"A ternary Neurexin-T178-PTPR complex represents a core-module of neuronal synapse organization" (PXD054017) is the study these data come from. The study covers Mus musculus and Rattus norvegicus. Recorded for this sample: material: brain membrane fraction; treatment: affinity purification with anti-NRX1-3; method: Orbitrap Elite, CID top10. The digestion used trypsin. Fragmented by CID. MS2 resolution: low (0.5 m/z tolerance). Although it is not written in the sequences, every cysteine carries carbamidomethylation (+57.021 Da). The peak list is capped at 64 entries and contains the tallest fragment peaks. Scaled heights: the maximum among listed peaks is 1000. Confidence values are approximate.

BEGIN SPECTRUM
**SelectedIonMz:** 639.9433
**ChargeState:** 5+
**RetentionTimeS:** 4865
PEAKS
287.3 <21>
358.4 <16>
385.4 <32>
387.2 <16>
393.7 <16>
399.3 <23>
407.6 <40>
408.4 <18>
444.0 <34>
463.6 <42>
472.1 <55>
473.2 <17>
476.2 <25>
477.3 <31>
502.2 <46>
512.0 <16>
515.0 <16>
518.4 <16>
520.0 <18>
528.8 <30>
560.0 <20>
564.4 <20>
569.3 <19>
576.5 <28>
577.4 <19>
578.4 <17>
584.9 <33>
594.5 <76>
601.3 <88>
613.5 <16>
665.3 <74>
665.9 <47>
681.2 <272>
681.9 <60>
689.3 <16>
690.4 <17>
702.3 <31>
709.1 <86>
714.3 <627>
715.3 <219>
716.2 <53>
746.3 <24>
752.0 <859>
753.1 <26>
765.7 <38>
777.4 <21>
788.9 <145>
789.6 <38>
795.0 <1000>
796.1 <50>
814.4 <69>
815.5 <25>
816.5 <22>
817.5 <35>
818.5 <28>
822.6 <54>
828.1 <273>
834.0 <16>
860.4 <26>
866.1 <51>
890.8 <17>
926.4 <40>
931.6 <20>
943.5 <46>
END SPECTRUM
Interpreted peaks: 502.2 b4 | 601.3 b5 | 681.2 y17³⁺ | 709.1 y12²⁺ | 714.3 y18³⁺ | 752.0 y19³⁺ | 788.9 y20-H2O³⁺ | 795.0 y20³⁺ | 814.4 b7 | 815.5 b7 isotope | 822.6 y14²⁺ | 828.1 y21³⁺ | 926.4 b8-NH3 | 943.5 b8
Peptide call: DRDDVNVEIVFLHNISPNLELEALFKR (prob. 0.99)
Chemical formula: C143H227N39O44
Theoretical neutral mass: 3194.6724 Da
Mass error: +2.4 ppm
Matched intensity: 69%
Bonds covered: 9 of 26
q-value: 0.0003